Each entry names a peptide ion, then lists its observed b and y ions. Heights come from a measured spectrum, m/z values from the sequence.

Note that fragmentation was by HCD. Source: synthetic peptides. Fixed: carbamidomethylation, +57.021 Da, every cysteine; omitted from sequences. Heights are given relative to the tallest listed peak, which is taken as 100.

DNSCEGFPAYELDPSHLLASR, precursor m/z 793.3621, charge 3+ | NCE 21
175.119 2 y1
230.077 10 b2
317.109 7 b3
440.754 3 y8^2
477.140 3 b4
606.182 6 b5
619.330 5 y11^2
663.204 3 b6
700.862 3 y12^2
736.381 4 y13^2
784.907 100 y14^2
810.272 8 b7
858.441 13 y15^2
880.500 5 y8
886.952 48 y16^2
951.473 29 y17^2
1031.489 19 y18^2
1075.005 17 y19^2

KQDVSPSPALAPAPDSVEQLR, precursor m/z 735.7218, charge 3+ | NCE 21
175.119 2 y1
257.161 1 b2
288.203 1 y2
371.690 1 b7^2
372.188 1 b3
416.262 1 y3
420.217 2 b8^2
455.735 13 b9^2
471.256 17 b4
472.246 34 y8^2
507.764 1 y9^2
512.277 33 b10^2
545.304 2 y4
547.796 51 b11^2
556.291 100 y10^2
558.288 8 b5
591.809 21 y11^2
596.322 6 b12^2
631.841 9 b13^2
644.373 1 y5
648.351 2 y12^2
655.341 1 b6
731.405 3 y6
732.396 3 y14^2
737.880 1 b15^2
742.373 5 b7
824.439 1 y16^2
846.432 2 y7
867.955 1 y17^2
895.452 1 b18^2
910.463 17 b9
943.484 29 y8
1014.521 5 y9
1023.547 10 b10
1094.584 39 b11
1111.574 78 y10
1182.611 6 y11
1262.674 5 b13

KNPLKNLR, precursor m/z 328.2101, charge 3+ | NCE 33
175.119 97 y1
243.145 12 b2
288.203 36 y2
340.198 10 b3
370.742 24 y6^2
402.246 100 y3
530.341 81 y4
643.425 40 y5

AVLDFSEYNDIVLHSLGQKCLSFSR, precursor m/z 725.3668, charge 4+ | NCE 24
171.113 53 b2
175.119 1 y1
284.197 14 b3
385.187 1 y6^2
399.224 13 b4
409.219 1 y3
449.234 1 y7^2
473.910 1 y12^3
496.251 2 y4
511.605 1 y13^3
541.774 2 y9^2
544.628 1 y14^3
546.292 7 b5
582.322 3 y15^3
598.316 1 y10^2
609.336 1 y5
633.324 5 b6
641.832 6 y11^2
658.679 5 y17^3
710.362 12 y12^2
713.034 20 y18^3
756.048 14 y19^3
766.904 10 y13^2
769.366 3 y6
785.058 59 y20^3
816.438 11 y14^2
834.081 56 y21^3
872.423 70 y22^3
897.461 2 y7
910.118 100 y23^3
930.493 6 y16^2
987.515 9 y17^2
1069.047 13 y18^2
1133.568 5 y19^2
1177.084 8 y20^2
1250.618 1 y21^2
1308.132 1 y22^2

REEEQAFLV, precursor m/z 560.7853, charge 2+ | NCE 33
118.086 9 y1
231.170 25 y2
272.622 1 b4^2
286.151 2 b2
336.651 13 b5^2
372.170 7 b6^2
415.194 3 b3
544.236 8 b4
672.295 31 b5
743.332 100 b6
890.400 99 b7
1003.484 14 b8

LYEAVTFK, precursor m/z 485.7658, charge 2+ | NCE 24
147.113 2 y1
247.652 1 y4^2
277.155 31 b2
294.181 4 y2
347.692 1 y6^2
395.229 8 y3
406.197 4 b3
429.224 5 y7^2
477.234 2 b4
494.297 5 y4
565.334 19 y5
576.303 1 b5
694.377 100 y6
824.419 1 b7
857.440 31 y7